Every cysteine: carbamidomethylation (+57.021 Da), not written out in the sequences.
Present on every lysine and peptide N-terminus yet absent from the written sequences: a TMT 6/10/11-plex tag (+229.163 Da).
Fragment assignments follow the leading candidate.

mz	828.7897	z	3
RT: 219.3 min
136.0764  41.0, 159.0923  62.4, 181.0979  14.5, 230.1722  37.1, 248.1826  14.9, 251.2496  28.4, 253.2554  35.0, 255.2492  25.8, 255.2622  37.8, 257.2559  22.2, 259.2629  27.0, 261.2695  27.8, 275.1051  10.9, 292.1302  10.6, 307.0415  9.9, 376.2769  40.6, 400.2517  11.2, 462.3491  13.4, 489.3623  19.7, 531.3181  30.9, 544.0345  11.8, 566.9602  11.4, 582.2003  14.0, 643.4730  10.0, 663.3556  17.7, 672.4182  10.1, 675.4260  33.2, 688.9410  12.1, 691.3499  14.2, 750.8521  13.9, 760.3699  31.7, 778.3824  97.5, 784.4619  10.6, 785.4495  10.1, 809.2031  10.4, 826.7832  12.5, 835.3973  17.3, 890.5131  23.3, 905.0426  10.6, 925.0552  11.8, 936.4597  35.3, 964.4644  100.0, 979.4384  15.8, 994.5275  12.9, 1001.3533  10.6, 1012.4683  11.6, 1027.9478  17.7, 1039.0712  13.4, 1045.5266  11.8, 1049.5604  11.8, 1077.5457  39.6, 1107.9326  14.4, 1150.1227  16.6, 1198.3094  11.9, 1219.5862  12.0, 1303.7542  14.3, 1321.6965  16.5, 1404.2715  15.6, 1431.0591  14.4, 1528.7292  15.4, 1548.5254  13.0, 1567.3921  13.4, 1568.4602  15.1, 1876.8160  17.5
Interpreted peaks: 964.4644 b6; 778.3824 b5; 159.0923 W immonium; 136.0764 Y immonium; 376.2769 y1; 1077.5457 b7; 230.1722 tag ion; 675.4260 y4; 760.3699 b5-H2O; 531.3181 b3; 890.5131 y6; 489.3623 y2; 663.3556 a4; 691.3499 b4
Top hit: GLMCSWIYQLLSQGEIK (99%)
Modifications: only the fixed ones
Formula: C107[13C]8H184N24[15N]2O30S2
Error: +6.1 ppm
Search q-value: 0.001
Species: Mytilus galloprovincialis
Neutral mass: 2483.347 Da
Residues the ladder does not order: G1-M3, Y8-L11, S12-Q13, G14-E15

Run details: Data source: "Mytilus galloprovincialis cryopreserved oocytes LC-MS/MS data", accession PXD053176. Taxon: Mytilus galloprovincialis. Sample conditions: material: oocytes; multiplexed conditions: seawater control, DMSO 1.5 M, ethylene glycol 1.5 M, each cryoprotectant with flash freezing or monitored slow freezing; fraction: 8. Peptides were generated by digestion with trypsin. Data were collected on LTQ Orbitrap Elite.